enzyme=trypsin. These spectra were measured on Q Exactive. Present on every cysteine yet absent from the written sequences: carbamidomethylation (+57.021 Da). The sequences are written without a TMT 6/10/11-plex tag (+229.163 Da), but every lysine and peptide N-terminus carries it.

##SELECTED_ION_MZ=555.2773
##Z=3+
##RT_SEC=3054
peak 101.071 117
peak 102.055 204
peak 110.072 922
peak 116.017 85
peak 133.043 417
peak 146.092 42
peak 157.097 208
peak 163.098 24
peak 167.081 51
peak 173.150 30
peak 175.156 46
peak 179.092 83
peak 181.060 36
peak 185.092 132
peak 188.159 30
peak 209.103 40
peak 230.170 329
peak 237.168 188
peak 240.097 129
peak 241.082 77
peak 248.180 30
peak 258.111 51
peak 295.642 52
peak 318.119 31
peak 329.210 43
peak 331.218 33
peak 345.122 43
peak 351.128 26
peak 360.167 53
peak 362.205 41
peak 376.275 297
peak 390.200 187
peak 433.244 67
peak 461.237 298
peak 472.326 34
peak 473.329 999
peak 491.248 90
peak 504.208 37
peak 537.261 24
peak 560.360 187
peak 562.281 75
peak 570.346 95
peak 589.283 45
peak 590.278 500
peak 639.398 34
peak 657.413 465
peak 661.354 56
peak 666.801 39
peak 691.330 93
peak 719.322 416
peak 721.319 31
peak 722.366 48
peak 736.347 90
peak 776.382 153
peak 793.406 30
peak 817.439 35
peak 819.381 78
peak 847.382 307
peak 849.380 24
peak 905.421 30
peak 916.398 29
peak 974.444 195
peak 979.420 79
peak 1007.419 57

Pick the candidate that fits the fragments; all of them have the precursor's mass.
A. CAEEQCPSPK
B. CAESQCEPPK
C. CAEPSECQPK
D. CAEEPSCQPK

Candidate A: CAEEQCPSPK. b and y ions matched in the spectrum: 13 for A, 6 for B, 6 for C and 7 for D.

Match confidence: 0.99
Fragment assignments: 101.071: imm Q, 102.055: imm E, 133.043: imm C(cam), 157.097: internal PS-CO, 167.081: internal PS-H2O, 185.092: internal PS, 230.170: tag ion, 237.168: y2²⁺, 329.210: y4²⁺, 345.122: internal CPS, 362.205: a1, 376.275: y1, 390.200: b1, 433.244: a2, 461.237: b2, 473.329: y2, 560.360: y3, 562.281: a3, 590.278: b3, 639.398: y4-H2O, 657.413: y4, 691.330: a4, 719.322: b4, 817.439: y5, 819.381: a5, 847.382: b5, 979.420: a6, 1007.419: b6